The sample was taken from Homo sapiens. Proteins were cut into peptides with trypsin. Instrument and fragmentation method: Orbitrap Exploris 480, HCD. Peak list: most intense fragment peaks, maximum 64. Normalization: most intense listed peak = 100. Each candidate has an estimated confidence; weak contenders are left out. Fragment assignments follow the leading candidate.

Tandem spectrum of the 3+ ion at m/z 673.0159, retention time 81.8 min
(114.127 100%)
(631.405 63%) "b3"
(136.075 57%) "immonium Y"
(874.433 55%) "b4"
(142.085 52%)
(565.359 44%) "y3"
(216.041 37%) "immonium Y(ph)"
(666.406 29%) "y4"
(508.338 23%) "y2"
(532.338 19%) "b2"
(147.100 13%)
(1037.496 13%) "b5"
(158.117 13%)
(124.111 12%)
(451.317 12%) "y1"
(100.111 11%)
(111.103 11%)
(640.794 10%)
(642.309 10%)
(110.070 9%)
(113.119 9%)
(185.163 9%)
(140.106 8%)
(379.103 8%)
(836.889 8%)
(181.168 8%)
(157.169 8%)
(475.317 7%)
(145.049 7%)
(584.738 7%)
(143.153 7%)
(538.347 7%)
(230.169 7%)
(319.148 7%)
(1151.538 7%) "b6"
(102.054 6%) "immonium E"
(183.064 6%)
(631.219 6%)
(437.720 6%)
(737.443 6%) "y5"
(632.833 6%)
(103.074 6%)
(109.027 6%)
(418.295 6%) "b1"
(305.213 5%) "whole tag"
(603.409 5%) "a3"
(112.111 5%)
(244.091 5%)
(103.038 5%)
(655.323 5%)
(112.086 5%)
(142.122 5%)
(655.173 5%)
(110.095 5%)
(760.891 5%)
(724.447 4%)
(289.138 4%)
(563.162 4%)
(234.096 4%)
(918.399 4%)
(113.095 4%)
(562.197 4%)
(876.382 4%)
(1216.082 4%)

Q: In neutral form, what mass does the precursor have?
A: From (m/z − 1.00728) × 3 we get 2016.026 Da.

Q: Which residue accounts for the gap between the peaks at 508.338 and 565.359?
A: For a gap of 57.021, the match is glycine (G), with residue mass 57.021.

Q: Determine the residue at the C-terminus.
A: It is lysine (K).

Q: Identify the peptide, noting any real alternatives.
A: [TMTpro]-INVY[Phospho]YNEATGGK[TMTpro]
Conf.: very high
Other possibilities: none close

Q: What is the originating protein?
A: Tubulin beta-4B chain (TUBB4B, P68371), residues 47 to 58.